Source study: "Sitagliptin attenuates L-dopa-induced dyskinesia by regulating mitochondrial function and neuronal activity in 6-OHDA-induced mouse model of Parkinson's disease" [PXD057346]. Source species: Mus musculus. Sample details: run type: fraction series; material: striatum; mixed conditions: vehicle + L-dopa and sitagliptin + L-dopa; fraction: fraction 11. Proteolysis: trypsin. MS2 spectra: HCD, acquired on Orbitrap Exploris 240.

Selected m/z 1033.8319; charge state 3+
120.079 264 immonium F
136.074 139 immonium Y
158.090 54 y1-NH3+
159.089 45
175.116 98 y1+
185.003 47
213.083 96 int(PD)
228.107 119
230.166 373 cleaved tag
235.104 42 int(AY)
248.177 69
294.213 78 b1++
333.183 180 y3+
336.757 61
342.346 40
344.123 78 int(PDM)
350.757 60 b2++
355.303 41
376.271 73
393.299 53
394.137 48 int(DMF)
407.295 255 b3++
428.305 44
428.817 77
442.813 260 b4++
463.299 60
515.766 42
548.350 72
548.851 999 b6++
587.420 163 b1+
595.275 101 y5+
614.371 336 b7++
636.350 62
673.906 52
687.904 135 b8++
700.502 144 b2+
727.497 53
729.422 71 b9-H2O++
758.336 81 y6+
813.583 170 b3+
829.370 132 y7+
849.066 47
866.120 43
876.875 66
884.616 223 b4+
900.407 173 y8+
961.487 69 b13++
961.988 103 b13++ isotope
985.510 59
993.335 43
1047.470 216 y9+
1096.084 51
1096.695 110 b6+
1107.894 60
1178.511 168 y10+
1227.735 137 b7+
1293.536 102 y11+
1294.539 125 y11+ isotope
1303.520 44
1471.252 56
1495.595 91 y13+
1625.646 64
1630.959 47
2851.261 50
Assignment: (+229.16)-K(+229.16)ILAPDMFTESDDMFAAYFDSAR
Assignment confidence: secure, 99%
Runners-up: nothing close
Molecular formula: C134[13C]8H213N29[15N]2O42S2
Monoisotopic mass: 3098.5135 Da
Precursor mass error: -12.8 ppm
Explained intensity: 78%
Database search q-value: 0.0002
Residues the ladder does not order: P5-D6, T9-E10, S11-D12, F19-D20, S21-A22